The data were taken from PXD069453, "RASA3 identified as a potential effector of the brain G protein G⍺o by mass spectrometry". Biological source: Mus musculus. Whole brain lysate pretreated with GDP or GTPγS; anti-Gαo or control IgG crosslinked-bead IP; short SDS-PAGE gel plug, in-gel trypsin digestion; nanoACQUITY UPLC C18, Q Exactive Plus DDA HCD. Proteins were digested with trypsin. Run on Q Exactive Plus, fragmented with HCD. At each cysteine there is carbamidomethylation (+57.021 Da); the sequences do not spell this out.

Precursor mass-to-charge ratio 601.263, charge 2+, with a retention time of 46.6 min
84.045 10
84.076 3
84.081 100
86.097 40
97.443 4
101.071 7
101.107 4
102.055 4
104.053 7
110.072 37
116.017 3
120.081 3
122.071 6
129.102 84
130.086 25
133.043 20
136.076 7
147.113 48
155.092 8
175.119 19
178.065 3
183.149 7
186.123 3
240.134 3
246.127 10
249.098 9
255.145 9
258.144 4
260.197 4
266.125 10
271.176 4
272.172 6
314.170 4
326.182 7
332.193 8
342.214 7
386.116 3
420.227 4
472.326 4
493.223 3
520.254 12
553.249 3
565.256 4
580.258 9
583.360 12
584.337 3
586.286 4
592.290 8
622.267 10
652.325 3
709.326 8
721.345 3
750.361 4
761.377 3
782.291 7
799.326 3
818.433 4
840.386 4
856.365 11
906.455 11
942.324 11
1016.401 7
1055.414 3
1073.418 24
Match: KGCFECCIK
Probability correct: 99%
Calculated monoisotopic mass: 1200.5090 Da
Bond coverage: 8 of 8
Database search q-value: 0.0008
Cleavage: one end was not made by the enzyme
Fragment annotation:
147.113 y1
260.197 y2
420.227 y3
580.258 y4
856.365 y6
1016.401 y7
1073.418 y8
186.123 b2
493.223 b4
622.267 b5
782.291 b6
942.324 b7
1055.414 b8
129.102 y1-H2O
130.086 y1-NH3
101.107 a1
84.045 immonium E-H2O
84.081 immonium K-NH3
86.097 immonium L/I
102.055 immonium E
120.081 immonium F
133.043 immonium C(cam)